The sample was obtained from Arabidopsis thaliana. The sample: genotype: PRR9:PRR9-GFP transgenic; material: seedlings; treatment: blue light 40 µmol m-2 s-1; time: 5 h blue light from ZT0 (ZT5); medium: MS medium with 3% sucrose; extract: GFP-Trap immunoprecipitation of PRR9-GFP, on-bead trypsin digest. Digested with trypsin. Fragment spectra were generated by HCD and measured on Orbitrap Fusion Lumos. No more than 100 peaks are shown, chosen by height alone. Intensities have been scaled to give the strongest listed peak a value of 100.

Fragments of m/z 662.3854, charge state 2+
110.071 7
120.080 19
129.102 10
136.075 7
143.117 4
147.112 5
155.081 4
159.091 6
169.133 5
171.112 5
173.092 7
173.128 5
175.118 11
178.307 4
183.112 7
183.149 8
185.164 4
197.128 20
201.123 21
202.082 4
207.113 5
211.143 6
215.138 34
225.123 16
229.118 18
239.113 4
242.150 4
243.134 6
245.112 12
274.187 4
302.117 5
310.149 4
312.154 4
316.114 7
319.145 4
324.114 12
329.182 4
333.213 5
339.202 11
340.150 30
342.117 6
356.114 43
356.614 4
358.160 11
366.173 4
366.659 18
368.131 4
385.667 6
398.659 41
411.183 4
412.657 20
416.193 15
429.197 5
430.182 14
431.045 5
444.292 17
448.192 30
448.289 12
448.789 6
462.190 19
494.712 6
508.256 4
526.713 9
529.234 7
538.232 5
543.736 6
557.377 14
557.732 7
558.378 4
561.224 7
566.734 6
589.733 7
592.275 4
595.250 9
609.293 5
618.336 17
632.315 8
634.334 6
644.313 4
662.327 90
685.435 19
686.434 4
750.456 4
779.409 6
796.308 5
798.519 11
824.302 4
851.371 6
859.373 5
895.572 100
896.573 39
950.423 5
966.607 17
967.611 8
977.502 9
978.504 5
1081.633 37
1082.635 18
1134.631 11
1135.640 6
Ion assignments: 175.118 = y1 +R | 274.187 = y2 +V | 444.292 = y4 +GI | 557.377 = y5 +I | 685.435 = y6 +Q | 798.519 = y7 +L | 895.572 = y8 +P | 448.289 = y8²⁺ | 966.607 = y9 +A | 1081.633 = y10 +D | 243.134 = b2 +EI | 358.160 = b3 +D | 429.197 = b4 +A | 225.123 = b2-H2O | 340.150 = b3-H2O | 411.183 = b4-H2O | 215.138 = a2 | 339.202 = internal PLQ | 448.789 = y8²⁺ isotope | 558.378 = y5 isotope | 686.434 = y6 isotope | 896.573 = y8 isotope | 967.611 = y9 isotope | 1082.635 = y10 isotope
Candidate: EIDAPLQIGIVR
P(correct): 99%
Close rivals: none found
Molecular formula: C59H102N16O18
Monoisotopic mass: 1322.7558 Da
Matched intensity: 37%
Cleavages seen: 9 of 11
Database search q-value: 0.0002